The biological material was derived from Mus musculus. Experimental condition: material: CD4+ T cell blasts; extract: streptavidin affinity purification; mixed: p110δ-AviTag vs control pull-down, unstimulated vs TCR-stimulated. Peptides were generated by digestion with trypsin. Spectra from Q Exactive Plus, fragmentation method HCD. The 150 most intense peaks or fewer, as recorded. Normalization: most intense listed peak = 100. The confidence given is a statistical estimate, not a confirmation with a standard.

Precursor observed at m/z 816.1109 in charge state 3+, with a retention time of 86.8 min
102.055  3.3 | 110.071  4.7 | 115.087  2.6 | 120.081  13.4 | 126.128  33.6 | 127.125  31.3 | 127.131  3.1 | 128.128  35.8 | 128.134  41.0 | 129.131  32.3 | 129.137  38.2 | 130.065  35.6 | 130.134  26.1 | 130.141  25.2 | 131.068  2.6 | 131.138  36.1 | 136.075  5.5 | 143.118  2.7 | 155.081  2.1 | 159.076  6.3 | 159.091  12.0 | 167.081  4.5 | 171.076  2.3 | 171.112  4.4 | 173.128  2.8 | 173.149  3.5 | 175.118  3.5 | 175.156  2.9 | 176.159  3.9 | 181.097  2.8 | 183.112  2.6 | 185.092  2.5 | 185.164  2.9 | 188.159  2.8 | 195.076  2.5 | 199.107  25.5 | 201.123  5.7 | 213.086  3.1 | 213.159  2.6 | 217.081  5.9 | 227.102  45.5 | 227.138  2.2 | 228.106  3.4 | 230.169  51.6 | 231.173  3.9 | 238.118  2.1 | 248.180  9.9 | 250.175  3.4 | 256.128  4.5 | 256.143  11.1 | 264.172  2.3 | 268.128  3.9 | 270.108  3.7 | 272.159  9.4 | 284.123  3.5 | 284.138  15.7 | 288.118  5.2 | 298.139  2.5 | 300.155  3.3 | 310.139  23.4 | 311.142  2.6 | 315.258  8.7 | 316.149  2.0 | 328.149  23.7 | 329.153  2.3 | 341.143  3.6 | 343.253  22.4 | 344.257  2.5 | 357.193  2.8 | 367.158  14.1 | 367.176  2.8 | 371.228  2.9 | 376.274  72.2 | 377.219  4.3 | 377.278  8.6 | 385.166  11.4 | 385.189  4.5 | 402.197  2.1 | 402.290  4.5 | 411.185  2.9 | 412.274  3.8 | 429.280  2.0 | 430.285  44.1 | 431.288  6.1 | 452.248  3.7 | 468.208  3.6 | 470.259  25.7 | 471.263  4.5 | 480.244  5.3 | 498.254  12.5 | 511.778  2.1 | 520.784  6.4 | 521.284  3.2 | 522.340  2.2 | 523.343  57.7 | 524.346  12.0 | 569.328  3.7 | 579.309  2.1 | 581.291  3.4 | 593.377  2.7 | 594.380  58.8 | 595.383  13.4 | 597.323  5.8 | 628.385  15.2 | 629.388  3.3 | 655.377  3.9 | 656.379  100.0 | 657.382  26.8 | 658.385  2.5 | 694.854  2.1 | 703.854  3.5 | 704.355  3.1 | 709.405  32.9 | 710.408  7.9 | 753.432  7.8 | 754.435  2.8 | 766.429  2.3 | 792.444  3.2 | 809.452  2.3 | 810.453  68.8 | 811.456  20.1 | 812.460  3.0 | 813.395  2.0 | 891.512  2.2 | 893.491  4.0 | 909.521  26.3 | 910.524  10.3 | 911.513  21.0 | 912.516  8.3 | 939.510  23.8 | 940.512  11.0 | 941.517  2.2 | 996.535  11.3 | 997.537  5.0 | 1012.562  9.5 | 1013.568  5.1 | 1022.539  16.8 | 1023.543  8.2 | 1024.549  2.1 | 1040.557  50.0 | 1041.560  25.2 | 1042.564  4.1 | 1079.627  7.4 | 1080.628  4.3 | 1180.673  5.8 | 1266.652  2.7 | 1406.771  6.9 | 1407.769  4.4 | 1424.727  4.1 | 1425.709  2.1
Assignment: (+229.16)-LSPEPWTPETGLVTDAFK(+229.16), probability 99%
Formula: C108[13C]8H178N22[15N]2O33
Mass error: -3.6 ppm
Intensity explained: 85%
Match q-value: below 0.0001
Protein: Long-chain-fatty-acid--CoA ligase 4 (Acsl4, Q9QUJ7)
Organism: Mus musculus
Annotation:
102.06 → imm E
120.08 → imm F
126.13 → reporter ion
127.13 → reporter ion
127.13 → reporter ion
128.13 → reporter ion
128.13 → reporter ion
129.13 → reporter ion
129.14 → reporter ion
130.13 → reporter ion
130.14 → reporter ion
131.14 → reporter ion
143.12 → int(GL-CO)
159.08 → int(TG)
159.09 → imm W
167.08 → int(SP-H2O)
171.11 → int(GL)
173.13 → int(VT-CO)
181.10 → int(TP-H2O)
183.11 → int(VT-H2O)
185.09 → int(SP)
185.16 → int(LV-CO)
199.11 → int(TP)
201.12 → int(VT)
213.16 → int(LV)
217.08 → int(TD)
227.10 → int(PE)
228.11 → int(PE) 13C
230.17 → cleaved tag
231.17 → cleaved tag 13C
256.14 → int(PW-CO)
270.11 → int(ETG-H2O)
272.16 → int(TGL)
284.14 → int(PW)
288.12 → int(ETG)
298.14 → int(VTD-H2O)
310.14 → int(TPE-H2O)
311.14 → int(TPE-H2O) 13C
315.26 → a1
316.15 → int(VTD)
328.15 → int(TPE)
329.15 → int(TPE) 13C
343.25 → b1
344.26 → b1 13C
367.18 → int(PWT-H2O)
371.23 → int(TGLV)
376.27 → y1
377.28 → y1 13C
385.19 → int(PWT)
402.29 → a2
411.19 → int(SPEP)
412.27 → b2-H2O
430.29 → b2
431.29 → b2 13C
498.25 → int(PETGL)
523.34 → y2
524.35 → y2 13C
594.38 → y3
595.38 → y3 13C
597.32 → int(PETGLV)
628.39 → a4
629.39 → a4 13C
656.38 → b4
657.38 → b4 13C
658.39 → b4 13C2
709.41 → y4
710.41 → y4 13C
753.43 → b5
754.44 → b5 13C
792.44 → y5-H2O
810.45 → y5
811.46 → y5 13C
812.46 → y5 13C2
891.51 → y6-H2O
909.52 → y6
910.52 → y6 13C
911.51 → a6
912.52 → a6 13C
939.51 → b6
940.51 → b6 13C
941.52 → b6 13C2
1012.56 → a7
1013.57 → a7 13C
1022.54 → b7-H2O
1023.54 → b7-H2O 13C
1024.55 → b7-H2O 13C2
1040.56 → b7
1041.56 → b7 13C
1042.56 → b7 13C2
1079.63 → y8
1080.63 → y8 13C
1180.67 → y9
1266.65 → b9
1406.77 → y11
1407.77 → y11 13C
1424.73 → b11